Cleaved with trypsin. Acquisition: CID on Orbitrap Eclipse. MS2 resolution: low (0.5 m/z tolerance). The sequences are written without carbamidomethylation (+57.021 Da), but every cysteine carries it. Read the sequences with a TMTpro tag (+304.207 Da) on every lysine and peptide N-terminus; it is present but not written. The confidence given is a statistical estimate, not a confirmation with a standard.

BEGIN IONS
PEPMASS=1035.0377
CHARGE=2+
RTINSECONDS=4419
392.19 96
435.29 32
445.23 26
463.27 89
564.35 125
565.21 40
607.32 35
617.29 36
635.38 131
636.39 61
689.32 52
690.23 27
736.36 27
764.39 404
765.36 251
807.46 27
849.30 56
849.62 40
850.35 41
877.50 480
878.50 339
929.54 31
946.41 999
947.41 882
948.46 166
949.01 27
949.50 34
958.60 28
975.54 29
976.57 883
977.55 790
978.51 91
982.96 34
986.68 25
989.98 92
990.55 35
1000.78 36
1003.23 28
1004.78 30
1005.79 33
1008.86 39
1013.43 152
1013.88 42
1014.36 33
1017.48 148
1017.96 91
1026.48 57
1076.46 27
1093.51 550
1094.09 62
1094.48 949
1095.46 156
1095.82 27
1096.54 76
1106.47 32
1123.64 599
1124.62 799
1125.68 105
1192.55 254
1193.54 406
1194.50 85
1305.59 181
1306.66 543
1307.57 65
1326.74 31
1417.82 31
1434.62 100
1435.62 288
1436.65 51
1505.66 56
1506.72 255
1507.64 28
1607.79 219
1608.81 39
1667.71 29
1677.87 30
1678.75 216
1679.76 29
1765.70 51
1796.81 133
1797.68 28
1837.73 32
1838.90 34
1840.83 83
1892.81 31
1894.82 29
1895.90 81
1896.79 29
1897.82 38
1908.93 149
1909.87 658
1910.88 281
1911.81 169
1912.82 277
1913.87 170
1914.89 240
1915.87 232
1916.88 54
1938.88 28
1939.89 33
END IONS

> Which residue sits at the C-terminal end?
R, arginine.

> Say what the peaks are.
392.19 -> b1 | 435.29 -> a2 | 445.23 -> b2-18 | 463.27 -> b2 | 564.35 -> b3 | 565.21 -> b3 M+1 | 607.32 -> a4 | 617.29 -> b4-18 | 635.38 -> b4 | 636.39 -> b4 M+1 | 689.32 -> y7 | 690.23 -> y7 M+1 | 736.36 -> a5 | 764.39 -> b5 | 765.36 -> b5 M+1 | 849.30 -> y8 | 877.50 -> b6 | 878.50 -> b6 M+1 | 946.41 -> y9 | 958.60 -> b7-18 | 976.57 -> b7 | 1076.46 -> y10-17 | 1093.51 -> y10 | 1123.64 -> b8 | 1192.55 -> y11 | 1305.59 -> y12 | 1434.62 -> y13 | 1505.66 -> y14 | 1677.87 -> y16 | 1894.82 -> b16

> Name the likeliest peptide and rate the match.
SATAELVFPCGGTAEVR
Match confidence: 99%

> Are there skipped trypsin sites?
None were missed.